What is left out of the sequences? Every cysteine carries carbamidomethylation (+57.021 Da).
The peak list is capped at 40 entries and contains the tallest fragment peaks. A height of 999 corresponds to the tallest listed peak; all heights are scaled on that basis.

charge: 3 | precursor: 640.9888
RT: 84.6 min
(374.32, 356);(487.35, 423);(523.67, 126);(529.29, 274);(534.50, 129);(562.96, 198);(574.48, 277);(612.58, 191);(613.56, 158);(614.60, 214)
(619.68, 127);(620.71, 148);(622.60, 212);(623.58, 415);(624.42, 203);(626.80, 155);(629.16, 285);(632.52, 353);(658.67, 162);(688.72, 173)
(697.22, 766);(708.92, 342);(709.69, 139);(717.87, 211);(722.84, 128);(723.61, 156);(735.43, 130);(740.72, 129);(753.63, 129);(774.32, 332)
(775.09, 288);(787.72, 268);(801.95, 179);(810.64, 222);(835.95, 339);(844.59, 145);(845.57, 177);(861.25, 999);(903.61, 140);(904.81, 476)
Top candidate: DGEGGLPAFLENSFIGAAR
Probability: 90%
Mods: none; Chemical formula: C85H129N23O28; Monoisotopic mass: 1919.9377 Da; Mass error: +3.6 ppm; Bond coverage: 7 of 18; From protein: U8 snoRNA-decapping enzyme (Nudt16, Q6P3D0); Species: Mus musculus; Neutral mass: 1919.945 Da; Stretches of unproven order: G2-E3, P7-F9, L10-F14, G16-R19
Assignments:
(374.32, 356) [y_4];(487.35, 423) [y_5];(523.67, 126) [?];(529.29, 274) [b_6];(534.50, 129) [?];(562.96, 198) [?];(574.48, 277) [?];(612.58, 191) [?];(613.56, 158) [?];(614.60, 214) [?]
(619.68, 127) [?];(620.71, 148) [?];(622.60, 212) [?];(623.58, 415) [?];(624.42, 203) [?];(626.80, 155) [?];(629.16, 285) [?];(632.52, 353) [?];(658.67, 162) [?];(688.72, 173) [?]
(697.22, 766) [y_13++ or b_8];(708.92, 342) [b_14-H2O++];(709.69, 139) [?];(717.87, 211) [b_14++];(722.84, 128) [?];(723.61, 156) [?];(735.43, 130) [?];(740.72, 129) [?];(753.63, 129) [y_14++];(774.32, 332) [b_15++]
(775.09, 288) [?];(787.72, 268) [?];(801.95, 179) [?];(810.64, 222) [y_16++];(835.95, 339) [?];(844.59, 145) [b_9];(845.57, 177) [?];(861.25, 999) [?];(903.61, 140) [y_18++];(904.81, 476) [?]

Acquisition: This sample is of Mus musculus origin. Recorded for this sample: run type: fraction series; material: brain; extract: whole proteome, in-gel tryptic digest; fraction: 11. The proteins underwent trypsin digestion. Instrument: LTQ Orbitrap, CID. Low-resolution MS/MS; allow 0.5 m/z on fragment masses.